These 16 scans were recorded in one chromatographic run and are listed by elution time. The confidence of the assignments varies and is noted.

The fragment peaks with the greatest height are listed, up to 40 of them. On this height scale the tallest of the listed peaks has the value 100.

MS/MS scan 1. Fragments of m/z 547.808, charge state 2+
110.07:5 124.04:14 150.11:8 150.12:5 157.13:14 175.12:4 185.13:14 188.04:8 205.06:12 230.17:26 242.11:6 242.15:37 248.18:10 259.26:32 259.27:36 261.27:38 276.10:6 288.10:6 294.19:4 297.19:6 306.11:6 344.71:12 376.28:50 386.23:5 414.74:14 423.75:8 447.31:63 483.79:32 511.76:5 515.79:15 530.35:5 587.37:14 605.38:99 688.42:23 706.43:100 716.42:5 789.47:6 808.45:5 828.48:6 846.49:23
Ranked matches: {"LAGM[+15.9949]TGTAK[+229.1629]": 0.99}
Chemical formula: C43[13C]4H84N11[15N]O15S
Precursor neutral mass: 1093.601 Da
Fragment matches:
m/z 376.28: y(1)
m/z 447.31: y(2)
m/z 605.38: y(4)
m/z 706.43: y(5)
m/z 185.13: b(2)
m/z 242.15: b(3)
m/z 530.35: y(3)-H2O
m/z 587.37: y(4)-H2O
m/z 294.19: y(4)-H2O 2+
m/z 688.42: y(5)-H2O
m/z 344.71: y(5)-H2O 2+
m/z 789.47: y(6)-CH4SO
m/z 846.49: y(7)-CH4SO
m/z 157.13: a(2)
m/z 205.06: internal GM[+15.9949]
m/z 276.10: internal AGM[+15.9949]
m/z 288.10: internal GM[+15.9949]T-H2O
m/z 306.11: internal GM[+15.9949]T
m/z 230.17: intact tag

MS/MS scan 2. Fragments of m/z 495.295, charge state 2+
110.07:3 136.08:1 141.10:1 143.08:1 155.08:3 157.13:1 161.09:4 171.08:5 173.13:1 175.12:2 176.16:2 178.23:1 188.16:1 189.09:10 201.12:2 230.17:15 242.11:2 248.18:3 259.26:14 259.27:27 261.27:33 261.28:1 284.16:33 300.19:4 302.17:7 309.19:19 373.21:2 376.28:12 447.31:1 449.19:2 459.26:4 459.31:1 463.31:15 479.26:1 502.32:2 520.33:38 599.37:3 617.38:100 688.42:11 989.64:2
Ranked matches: {"TSLAPGSK[+229.1629]": 0.99}
Chemical formula: C40[13C]4H77N10[15N]O14
Precursor neutral mass: 988.575 Da
Fragment matches:
m/z 376.28: y(1)
m/z 463.31: y(2)
m/z 520.33: y(3)
m/z 617.38: y(4)
m/z 309.19: y(4) 2+
m/z 688.42: y(5)
m/z 189.09: b(2)
m/z 302.17: b(3)
m/z 373.21: b(4)
m/z 502.32: y(3)-H2O
m/z 599.37: y(4)-H2O
m/z 300.19: y(4)-H2O 2+
m/z 171.08: b(2)-H2O
m/z 284.16: b(3)-H2O
m/z 161.09: a(2)
m/z 155.08: internal PG
m/z 173.13: internal SL-CO
m/z 201.12: internal SL
m/z 242.11: internal PGS
m/z 230.17: intact tag

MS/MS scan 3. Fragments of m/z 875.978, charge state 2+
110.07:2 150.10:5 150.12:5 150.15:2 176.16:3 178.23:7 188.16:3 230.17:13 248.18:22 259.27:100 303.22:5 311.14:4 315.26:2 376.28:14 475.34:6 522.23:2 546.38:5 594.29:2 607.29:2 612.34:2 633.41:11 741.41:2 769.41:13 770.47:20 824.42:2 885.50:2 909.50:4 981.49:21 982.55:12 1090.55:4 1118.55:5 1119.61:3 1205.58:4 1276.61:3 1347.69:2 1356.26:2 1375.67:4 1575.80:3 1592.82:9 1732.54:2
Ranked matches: {"[+229.1629]-Q[-17.0265]AQQTPDHSAVK[+229.1629]": 0.25, "[+229.1629]-QAQ[-17.0265]QTPDHSAVK[+229.1629]": 0.25, "[+229.1629]-QAQQ[-17.0265]TPDHSAVK[+229.1629]": 0.25, "anything else": 0.25}
The doubt is over which residue is modified.
Precursor neutral mass: 1749.941 Da
Fragment matches for the leading candidate:
m/z 376.28: y(1)
m/z 475.34: y(2)
m/z 546.38: y(3)
m/z 633.41: y(4)
m/z 770.47: y(5)
m/z 885.50: y(6)
m/z 982.55: y(7)
m/z 769.41: b(5)
m/z 981.49: b(7)
m/z 1118.55: b(8)
m/z 1205.58: b(9)
m/z 1276.61: b(10)
m/z 1375.67: b(11)
m/z 594.29: b(9)-H2O 2+
m/z 741.41: a(5)
m/z 1090.55: a(8)
m/z 1347.69: a(11)
m/z 607.29: internal PDHSAV
m/z 110.07: immonium H
m/z 230.17: intact tag

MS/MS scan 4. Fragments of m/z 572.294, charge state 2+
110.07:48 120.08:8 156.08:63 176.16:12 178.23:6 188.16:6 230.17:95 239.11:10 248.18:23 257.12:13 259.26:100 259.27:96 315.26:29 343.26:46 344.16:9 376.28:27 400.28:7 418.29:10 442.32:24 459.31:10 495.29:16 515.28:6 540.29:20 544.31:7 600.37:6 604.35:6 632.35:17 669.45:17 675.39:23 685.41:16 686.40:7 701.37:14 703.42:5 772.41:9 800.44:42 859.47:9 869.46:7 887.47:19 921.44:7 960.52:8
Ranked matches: {"[+229.1629]-LVENN[+0.9840]STH": 0.95}
Chemical formula: C45[13C]4H79N12[15N]O18
Precursor neutral mass: 1142.573 Da
Fragment matches:
m/z 156.08: y(1)
m/z 257.12: y(2)
m/z 344.16: y(3)
m/z 343.26: b(1)
m/z 442.32: b(2)
m/z 685.41: b(4)
m/z 800.44: b(5)
m/z 887.47: b(6)
m/z 239.11: y(2)-H2O
m/z 869.46: b(6)-H2O
m/z 315.26: a(1)
m/z 859.47: a(6)
m/z 110.07: immonium H
m/z 230.17: intact tag

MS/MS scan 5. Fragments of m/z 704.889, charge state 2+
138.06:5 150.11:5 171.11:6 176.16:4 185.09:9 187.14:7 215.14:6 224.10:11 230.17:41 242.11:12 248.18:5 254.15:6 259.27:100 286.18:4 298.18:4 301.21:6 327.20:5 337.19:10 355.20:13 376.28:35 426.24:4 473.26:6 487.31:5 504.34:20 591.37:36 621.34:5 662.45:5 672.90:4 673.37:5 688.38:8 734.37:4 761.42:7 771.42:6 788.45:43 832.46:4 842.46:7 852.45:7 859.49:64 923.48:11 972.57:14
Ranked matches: {"IGTTLAM[+15.9949]NSQK[+229.1629]": 0.99}
Chemical formula: C56[13C]4H106N15[15N]O20S
Precursor neutral mass: 1407.763 Da
Fragment matches:
m/z 376.28: y(1)
m/z 504.34: y(2)
m/z 591.37: y(3)
m/z 852.45: y(5)
m/z 923.48: y(6)
m/z 171.11: b(2)
m/z 487.31: y(2)-NH3
m/z 688.38: y(4)-NH3
m/z 788.45: y(5)-CH4SO
m/z 859.49: y(6)-CH4SO
m/z 972.57: y(7)-CH4SO
m/z 254.15: b(3)-H2O
m/z 355.20: b(4)-H2O
m/z 286.18: internal TLA
m/z 230.17: intact tag

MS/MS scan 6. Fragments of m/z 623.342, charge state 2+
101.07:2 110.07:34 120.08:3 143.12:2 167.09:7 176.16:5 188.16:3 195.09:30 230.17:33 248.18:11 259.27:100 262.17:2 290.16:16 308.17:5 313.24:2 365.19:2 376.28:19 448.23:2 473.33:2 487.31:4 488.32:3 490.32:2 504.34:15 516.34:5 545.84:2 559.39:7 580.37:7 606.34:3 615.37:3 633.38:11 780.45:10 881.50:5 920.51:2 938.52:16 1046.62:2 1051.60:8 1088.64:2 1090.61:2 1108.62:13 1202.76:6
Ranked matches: {"HGLGTFEQK[+229.1629]": 0.99}
Chemical formula: C53[13C]4H89N14[15N]O16
Precursor neutral mass: 1244.669 Da
Fragment matches:
m/z 376.28: y(1)
m/z 504.34: y(2)
m/z 633.38: y(3)
m/z 780.45: y(4)
m/z 881.50: y(5)
m/z 938.52: y(6)
m/z 1051.60: y(7)
m/z 1108.62: y(8)
m/z 195.09: b(2)
m/z 308.17: b(3)
m/z 365.19: b(4)
m/z 487.31: y(2)-NH3
m/z 615.37: y(3)-H2O
m/z 920.51: y(6)-H2O
m/z 1090.61: y(8)-H2O
m/z 290.16: b(3)-H2O
m/z 448.23: b(5)-H2O
m/z 167.09: a(2)
m/z 101.07: immonium Q
m/z 110.07: immonium H
m/z 120.08: immonium F
m/z 230.17: intact tag

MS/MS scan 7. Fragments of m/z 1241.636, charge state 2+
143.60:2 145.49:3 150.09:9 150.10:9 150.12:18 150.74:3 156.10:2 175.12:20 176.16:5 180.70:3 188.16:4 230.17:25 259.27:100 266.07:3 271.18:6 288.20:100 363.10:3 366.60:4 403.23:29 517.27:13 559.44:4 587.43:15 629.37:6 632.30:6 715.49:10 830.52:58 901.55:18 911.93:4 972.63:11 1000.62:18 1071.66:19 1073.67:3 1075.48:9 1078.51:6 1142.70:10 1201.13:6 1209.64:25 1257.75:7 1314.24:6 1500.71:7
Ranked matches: {"[+229.1629]-K[+229.1629]QDAVAANM[+15.9949]PGGFSN[+0.9840]NDIR with an M+2 precursor": 0.70, "[+229.1629]-K[+229.1629]QDAVAANM[+15.9949]PGGFSNN[+0.9840]DIR with an M+2 precursor": 0.15}
Precursor neutral mass: 2481.257 Da (M+2 peak)
Fragment matches for the leading candidate:
m/z 175.12: y(1)
m/z 288.20: y(2)
m/z 403.23: y(3)
m/z 517.27: y(4)
m/z 632.30: y(5)
m/z 587.43: b(1)
m/z 715.49: b(2)
m/z 830.52: b(3)
m/z 901.55: b(4)
m/z 1000.62: b(5)
m/z 1071.66: b(6)
m/z 1142.70: b(7)
m/z 271.18: y(2)-NH3
m/z 559.44: a(1)
m/z 972.63: a(5)
m/z 230.17: intact tag

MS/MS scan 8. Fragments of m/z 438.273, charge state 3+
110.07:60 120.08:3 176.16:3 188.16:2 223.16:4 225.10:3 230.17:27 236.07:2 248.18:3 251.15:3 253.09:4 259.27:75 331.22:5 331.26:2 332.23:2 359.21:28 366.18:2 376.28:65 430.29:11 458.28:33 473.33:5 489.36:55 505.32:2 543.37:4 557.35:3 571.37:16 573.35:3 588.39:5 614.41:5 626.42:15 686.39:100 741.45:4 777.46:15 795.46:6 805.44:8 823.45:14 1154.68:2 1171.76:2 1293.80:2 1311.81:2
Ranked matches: {"[+229.1629]-EVLDHLK[+229.1629] with an M+1 precursor": 0.99}
Chemical formula: C54[13C]8H104N12[15N]2O16
Precursor neutral mass: 1311.797 Da (M+1 peak)
Fragment matches:
m/z 376.28: y(1)
m/z 489.36: y(2)
m/z 626.42: y(3)
m/z 741.45: y(4)
m/z 359.21: b(1)
m/z 458.28: b(2)
m/z 571.37: b(3)
m/z 686.39: b(4)
m/z 823.45: b(5)
m/z 805.44: b(5)-H2O
m/z 331.22: a(1)
m/z 430.29: a(2)
m/z 543.37: a(3)
m/z 795.46: a(5)
m/z 1311.81: precursor
m/z 223.16: internal HL-CO
m/z 225.10: internal DH-CO
m/z 251.15: internal HL
m/z 253.09: internal DH
m/z 366.18: internal LDH
m/z 110.07: immonium H
m/z 230.17: intact tag

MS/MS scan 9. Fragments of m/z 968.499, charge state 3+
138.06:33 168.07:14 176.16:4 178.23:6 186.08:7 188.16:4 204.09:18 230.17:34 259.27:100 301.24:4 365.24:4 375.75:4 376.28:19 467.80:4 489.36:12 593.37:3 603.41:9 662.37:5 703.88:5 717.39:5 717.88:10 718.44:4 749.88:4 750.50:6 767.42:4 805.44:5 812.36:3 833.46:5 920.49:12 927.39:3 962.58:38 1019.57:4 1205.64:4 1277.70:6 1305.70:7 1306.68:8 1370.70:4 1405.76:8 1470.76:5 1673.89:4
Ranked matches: {"[+229.1629]-YK[+229.1629]PN[+0.9840]M[+15.9949]TC[+57.0215]QVTGEVSDDNLK[+229.1629]": 0.99}
Chemical formula: C115[13C]12H206N27[15N]3O42S2
Precursor neutral mass: 2902.475 Da
Fragment matches:
m/z 376.28: y(1)
m/z 489.36: y(2)
m/z 603.41: y(3)
m/z 718.44: y(4)
m/z 833.46: y(5)
m/z 920.49: y(6)
m/z 1019.57: y(7)
m/z 1205.64: y(9)
m/z 1306.68: y(10)
m/z 1405.76: y(11)
m/z 750.50: b(2)
m/z 375.75: b(2) 2+
m/z 962.58: b(4)
m/z 1370.70: b(7)
m/z 749.88: b(8) 2+
m/z 365.24: a(1)
m/z 717.39: internal K[+229.1629]PN[+0.9840]M[+15.9949]
m/z 230.17: intact tag

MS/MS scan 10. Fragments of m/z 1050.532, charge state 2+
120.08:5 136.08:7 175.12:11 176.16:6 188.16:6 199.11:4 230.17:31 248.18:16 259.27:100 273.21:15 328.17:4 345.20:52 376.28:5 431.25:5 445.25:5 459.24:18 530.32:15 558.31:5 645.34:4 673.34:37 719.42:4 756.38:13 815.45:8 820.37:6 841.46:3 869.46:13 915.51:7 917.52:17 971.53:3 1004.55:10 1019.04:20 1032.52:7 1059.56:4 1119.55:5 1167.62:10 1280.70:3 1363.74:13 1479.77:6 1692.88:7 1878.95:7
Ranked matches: {"[+229.1629]-N[+0.9840]NVDM[+15.9949]IYSPTFVVQAR": 0.98}
Chemical formula: C90[13C]4H147N22[15N]O29S
Precursor neutral mass: 2099.049 Da
Fragment matches:
m/z 175.12: y(1)
m/z 719.42: y(6)
m/z 917.52: y(8)
m/z 1004.55: y(9)
m/z 1167.62: y(10)
m/z 1280.70: y(11)
m/z 345.20: b(1)
m/z 459.24: b(2)
m/z 558.31: b(3)
m/z 673.34: b(4)
m/z 820.37: b(5)
m/z 1363.74: y(12)-CH4SO
m/z 756.38: b(5)-CH4SO
m/z 869.46: b(6)-CH4SO
m/z 1032.52: b(7)-CH4SO
m/z 1119.55: b(8)-CH4SO
m/z 431.25: a(2)
m/z 530.32: a(3)
m/z 645.34: a(4)
m/z 445.25: internal PTFV
m/z 120.08: immonium F
m/z 136.08: immonium Y
m/z 230.17: intact tag

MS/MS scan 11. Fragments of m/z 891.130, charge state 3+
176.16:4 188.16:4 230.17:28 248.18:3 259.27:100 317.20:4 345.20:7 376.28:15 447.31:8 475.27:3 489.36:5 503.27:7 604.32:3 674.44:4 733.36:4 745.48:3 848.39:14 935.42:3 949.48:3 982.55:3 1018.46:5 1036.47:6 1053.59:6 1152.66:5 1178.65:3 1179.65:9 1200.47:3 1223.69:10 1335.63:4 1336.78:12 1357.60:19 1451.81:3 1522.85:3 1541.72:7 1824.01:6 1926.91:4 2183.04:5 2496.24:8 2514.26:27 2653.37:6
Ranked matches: no reliable match
Precursor neutral mass: 2670.368 Da

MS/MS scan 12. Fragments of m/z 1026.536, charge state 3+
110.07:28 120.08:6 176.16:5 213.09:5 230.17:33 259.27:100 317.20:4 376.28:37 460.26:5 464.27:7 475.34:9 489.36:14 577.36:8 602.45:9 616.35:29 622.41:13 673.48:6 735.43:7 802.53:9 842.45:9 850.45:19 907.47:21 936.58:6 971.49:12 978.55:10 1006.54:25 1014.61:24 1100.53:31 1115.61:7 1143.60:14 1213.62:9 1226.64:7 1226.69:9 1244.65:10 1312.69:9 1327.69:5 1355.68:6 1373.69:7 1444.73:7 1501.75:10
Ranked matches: {"[+229.1629]-SFLGTN[+0.9840]GVHTEAGFTTPDPDEALLK[+229.1629] with an M+1 precursor": 0.90}
Chemical formula: C132[13C]8H216N30[15N]2O45
Precursor neutral mass: 3076.586 Da (M+1 peak)
Fragment matches:
m/z 376.28: y(1)
m/z 489.36: y(2)
m/z 602.45: y(3)
m/z 673.48: y(4)
m/z 802.53: y(5)
m/z 1014.61: y(7)
m/z 1226.69: y(9)
m/z 317.20: b(1)
m/z 464.27: b(2)
m/z 577.36: b(3)
m/z 735.43: b(5)
m/z 850.45: b(6)
m/z 907.47: b(7)
m/z 1006.54: b(8)
m/z 1143.60: b(9)
m/z 1244.65: b(10)
m/z 1373.69: b(11)
m/z 1444.73: b(12)
m/z 1501.75: b(13)
m/z 1226.64: b(10)-H2O
m/z 1355.68: b(11)-H2O
m/z 978.55: a(8)
m/z 1115.61: a(9)
m/z 213.09: internal PD
m/z 110.07: immonium H
m/z 120.08: immonium F
m/z 230.17: intact tag

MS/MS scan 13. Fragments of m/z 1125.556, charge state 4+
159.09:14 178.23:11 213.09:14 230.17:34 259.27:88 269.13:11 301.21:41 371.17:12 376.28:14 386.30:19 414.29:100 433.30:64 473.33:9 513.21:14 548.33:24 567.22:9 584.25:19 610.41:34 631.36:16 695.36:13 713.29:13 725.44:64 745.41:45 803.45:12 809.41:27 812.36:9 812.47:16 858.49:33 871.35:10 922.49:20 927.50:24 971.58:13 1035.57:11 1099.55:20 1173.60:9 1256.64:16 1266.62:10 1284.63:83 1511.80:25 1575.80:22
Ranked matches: {"[+229.1629]-AIPVDSN[+0.9840]GDGQPDWNAEVLQTDAAINPGNSGGALLNM[+15.9949]DGK[+229.1629] with an M+2 precursor": 0.90}
Chemical formula: C185[13C]8H304N50[15N]2O69S
Precursor neutral mass: 4498.195 Da (M+2 peak)
Fragment matches:
m/z 376.28: y(1)
m/z 433.30: y(2)
m/z 548.33: y(3)
m/z 695.36: y(4)
m/z 809.41: y(5)
m/z 922.49: y(6)
m/z 1035.57: y(7)
m/z 1575.80: y(14)
m/z 301.21: b(1)
m/z 414.29: b(2)
m/z 610.41: b(4)
m/z 725.44: b(5)
m/z 812.47: b(6)
m/z 927.50: b(7)
m/z 1099.55: b(9)
m/z 1284.63: b(11)
m/z 631.36: y(4)-CH4SO
m/z 745.41: y(5)-CH4SO
m/z 858.49: y(6)-CH4SO
m/z 971.58: y(7)-CH4SO
m/z 1511.80: y(14)-CH4SO
m/z 1266.62: b(11)-H2O
m/z 386.30: a(2)
m/z 1256.64: a(11)
m/z 213.09: internal PD
m/z 269.13: internal NPG
m/z 513.21: internal PDWN
m/z 584.25: internal PDWNA
m/z 713.29: internal PDWNAE
m/z 159.09: immonium W
m/z 230.17: intact tag

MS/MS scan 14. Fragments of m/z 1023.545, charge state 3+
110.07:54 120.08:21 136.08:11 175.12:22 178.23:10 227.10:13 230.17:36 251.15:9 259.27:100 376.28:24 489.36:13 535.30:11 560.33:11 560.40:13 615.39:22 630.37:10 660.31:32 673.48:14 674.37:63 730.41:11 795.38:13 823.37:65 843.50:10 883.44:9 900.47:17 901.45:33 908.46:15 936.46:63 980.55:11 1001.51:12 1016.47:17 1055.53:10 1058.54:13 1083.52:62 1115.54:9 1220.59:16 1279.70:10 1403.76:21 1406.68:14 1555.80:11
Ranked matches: {"[+229.1629]-TQTNPETGQTIISGMGELHLDIIVDR with an M+1 precursor": 0.90}
Chemical formula: C128[13C]4H220N35[15N]O45S
Precursor neutral mass: 3067.613 Da (M+1 peak)
Fragment matches:
m/z 175.12: y(1)
m/z 615.39: y(5)
m/z 730.41: y(6)
m/z 843.50: y(7)
m/z 980.55: y(8)
m/z 1279.70: y(11)
m/z 560.33: b(3)
m/z 674.37: b(4)
m/z 900.47: b(6)
m/z 1001.51: b(7)
m/z 1058.54: b(8)
m/z 883.44: b(6)-NH3
m/z 110.07: immonium H
m/z 230.17: intact tag

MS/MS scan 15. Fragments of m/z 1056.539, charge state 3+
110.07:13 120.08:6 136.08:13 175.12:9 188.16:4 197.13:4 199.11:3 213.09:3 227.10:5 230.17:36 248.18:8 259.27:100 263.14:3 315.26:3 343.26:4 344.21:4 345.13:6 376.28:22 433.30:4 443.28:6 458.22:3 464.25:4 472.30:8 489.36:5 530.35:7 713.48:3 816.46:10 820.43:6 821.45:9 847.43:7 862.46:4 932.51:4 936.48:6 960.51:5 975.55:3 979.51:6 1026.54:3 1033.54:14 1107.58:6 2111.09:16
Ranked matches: {"[+229.1629]-NVPFEYQISGAADETAVLPN[+0.9840]GYLIEAR": 0.90}
Chemical formula: C140[13C]4H220N33[15N]O46
Precursor neutral mass: 3166.595 Da
Fragment matches:
m/z 175.12: y(1)
m/z 821.45: y(7)
m/z 936.48: y(8)
m/z 1033.54: y(9)
m/z 344.21: b(1)
m/z 443.28: b(2)
m/z 816.46: b(5)
m/z 979.51: b(6)
m/z 1107.58: b(7)
m/z 120.08: immonium F
m/z 136.08: immonium Y
m/z 230.17: intact tag

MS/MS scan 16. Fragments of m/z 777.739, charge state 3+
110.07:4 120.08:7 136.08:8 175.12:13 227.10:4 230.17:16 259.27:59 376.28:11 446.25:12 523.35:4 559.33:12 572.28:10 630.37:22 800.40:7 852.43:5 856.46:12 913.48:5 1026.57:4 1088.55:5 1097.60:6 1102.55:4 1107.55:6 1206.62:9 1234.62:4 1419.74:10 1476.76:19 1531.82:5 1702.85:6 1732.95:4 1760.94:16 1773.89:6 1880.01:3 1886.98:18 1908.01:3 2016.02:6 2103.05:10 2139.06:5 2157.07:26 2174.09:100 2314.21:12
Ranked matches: {"[+229.1629]-SELAPEINEALIVEFYSR with a sodium ion in place of a proton (+21.982 Da); the site is not settled": 0.90}
Precursor neutral mass: 2330.195 Da
Fragment matches:
m/z 175.12: y(1)
m/z 572.28: y(4)
m/z 800.40: y(6)
m/z 913.48: y(7)
m/z 1026.57: y(8)
m/z 1097.60: y(9)
m/z 446.25: b(2)
m/z 559.33: b(3)
m/z 630.37: b(4)
m/z 1234.62: b(9)
m/z 1531.82: b(12)
m/z 1088.55: b(8)-NH3
m/z 1206.62: a(9)
m/z 120.08: immonium F
m/z 136.08: immonium Y
m/z 230.17: intact tag

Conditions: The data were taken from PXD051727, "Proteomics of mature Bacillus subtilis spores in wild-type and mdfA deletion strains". The sample material stems from Bacillus subtilis PY79. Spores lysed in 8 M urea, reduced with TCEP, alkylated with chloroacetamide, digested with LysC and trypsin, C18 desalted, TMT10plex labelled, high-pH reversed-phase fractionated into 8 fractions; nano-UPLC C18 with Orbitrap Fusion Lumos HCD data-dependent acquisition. Digest: trypsin.